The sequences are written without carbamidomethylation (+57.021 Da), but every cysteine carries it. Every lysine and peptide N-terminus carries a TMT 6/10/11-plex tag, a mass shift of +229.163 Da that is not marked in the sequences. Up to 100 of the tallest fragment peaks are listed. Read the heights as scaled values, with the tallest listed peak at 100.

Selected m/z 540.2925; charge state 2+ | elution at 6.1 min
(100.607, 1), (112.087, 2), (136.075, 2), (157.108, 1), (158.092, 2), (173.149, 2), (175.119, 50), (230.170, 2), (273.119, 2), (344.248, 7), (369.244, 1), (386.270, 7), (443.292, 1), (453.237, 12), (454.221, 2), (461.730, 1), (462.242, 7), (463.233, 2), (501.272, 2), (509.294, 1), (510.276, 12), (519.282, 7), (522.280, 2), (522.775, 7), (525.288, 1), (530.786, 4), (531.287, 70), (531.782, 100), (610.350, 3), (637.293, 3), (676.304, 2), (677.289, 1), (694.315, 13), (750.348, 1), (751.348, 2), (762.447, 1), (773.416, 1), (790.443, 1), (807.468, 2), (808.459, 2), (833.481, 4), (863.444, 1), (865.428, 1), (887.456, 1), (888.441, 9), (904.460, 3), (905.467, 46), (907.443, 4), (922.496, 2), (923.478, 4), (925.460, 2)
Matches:
1. RGPSYDR	probable
Mods: only the fixed ones
Chemical formula: C43[13C]4H75N14[15N]O14
Precursor error: -1.7 ppm
Matched intensity: 80%
Cleavages seen: 4 of 6
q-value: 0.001
Measured neutral mass: 1078.570 Da
Matched peaks: 112.087 (immonium R-NH3), 136.075 (immonium Y), 157.108 (y1-H2O), 158.092 (y1-NH3), 175.119 (y1), 230.170 (whole tag), 273.119 (y2-NH3), 386.270 (b1), 443.292 (b2), 453.237 (b6²⁺), 531.287 (precursor-H2O²⁺), 531.782 (precursor-NH3²⁺), 610.350 (b4-NH3), 637.293 (y5), 676.304 (y6-H2O), 677.289 (y6-NH3), 694.315 (y6), 762.447 (a5), 773.416 (b5-NH3), 790.443 (b5), 887.456 (b6-H2O), 888.441 (b6-NH3), 905.467 (b6)

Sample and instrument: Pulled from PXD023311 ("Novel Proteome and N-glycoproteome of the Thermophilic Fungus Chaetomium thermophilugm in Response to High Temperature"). Sample source (organism): Thermochaetoides thermophila. Conditions of this sample: strain: CGMCC 3.17990; material: mycelium; medium: CCM medium; time: 3 days growth; temperature: 30, 50 and 55 °C mixed in one TMT set; fraction: 3. enzyme=trypsin. Instrument and fragmentation method: Q Exactive Plus, HCD.